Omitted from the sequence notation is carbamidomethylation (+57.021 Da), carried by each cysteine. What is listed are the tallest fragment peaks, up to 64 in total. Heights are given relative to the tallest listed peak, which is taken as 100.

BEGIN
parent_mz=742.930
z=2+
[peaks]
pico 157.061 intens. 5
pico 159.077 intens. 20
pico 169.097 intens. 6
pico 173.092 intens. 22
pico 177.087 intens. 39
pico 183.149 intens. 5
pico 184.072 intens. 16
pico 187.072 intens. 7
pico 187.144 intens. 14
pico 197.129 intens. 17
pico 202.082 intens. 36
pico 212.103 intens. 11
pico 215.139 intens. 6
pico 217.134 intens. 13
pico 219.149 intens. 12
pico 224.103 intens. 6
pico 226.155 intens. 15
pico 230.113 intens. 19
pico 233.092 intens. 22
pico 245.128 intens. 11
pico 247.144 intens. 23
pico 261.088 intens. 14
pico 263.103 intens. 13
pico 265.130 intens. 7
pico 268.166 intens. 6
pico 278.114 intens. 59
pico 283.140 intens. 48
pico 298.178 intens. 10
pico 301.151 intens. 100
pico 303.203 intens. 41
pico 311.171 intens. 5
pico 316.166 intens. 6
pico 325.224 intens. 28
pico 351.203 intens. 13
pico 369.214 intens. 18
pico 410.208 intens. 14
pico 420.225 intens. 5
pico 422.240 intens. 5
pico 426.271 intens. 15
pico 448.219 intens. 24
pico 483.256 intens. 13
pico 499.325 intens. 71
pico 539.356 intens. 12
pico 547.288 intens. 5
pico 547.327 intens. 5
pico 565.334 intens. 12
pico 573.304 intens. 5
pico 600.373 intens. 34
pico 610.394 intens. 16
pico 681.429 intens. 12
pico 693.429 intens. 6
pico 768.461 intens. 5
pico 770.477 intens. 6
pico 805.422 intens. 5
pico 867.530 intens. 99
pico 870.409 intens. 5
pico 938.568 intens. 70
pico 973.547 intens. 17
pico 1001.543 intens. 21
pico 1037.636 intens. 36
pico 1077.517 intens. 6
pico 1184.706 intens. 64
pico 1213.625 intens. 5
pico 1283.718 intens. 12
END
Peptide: NSVFVAPAVTPVKGV, probability 0.99
Mods: none
Formula: C69H113N17O19
Calculated monoisotopic mass: 1483.8399 Da
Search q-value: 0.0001
Protein match: Cyclic GMP-AMP phosphodiesterase SMPDL3A (Smpdl3a, P70158)
What each peak is:
301.15: b3
867.53: y9
499.33: y5
938.57: y10
1184.71: y12
283.14: b3-H2O
303.20: y3
202.08: b2
1037.64: y11
600.37: y6
325.22: PVK internal
448.22: b4
247.14: VF internal
369.21: PAVT internal
197.13: PV internal
184.07: b2-H2O
426.27: TPVK internal
681.43: y7-H2O
565.33: PAVTPV internal
219.15: VF-CO internal
298.18: VTP internal
770.48: y8
268.17: VAP internal
169.10: AP internal
547.29: b5
420.23: a4

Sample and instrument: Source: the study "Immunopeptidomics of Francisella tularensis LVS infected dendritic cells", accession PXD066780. The samples were not digested with a protease. For these measurements the instrument was Q Exactive.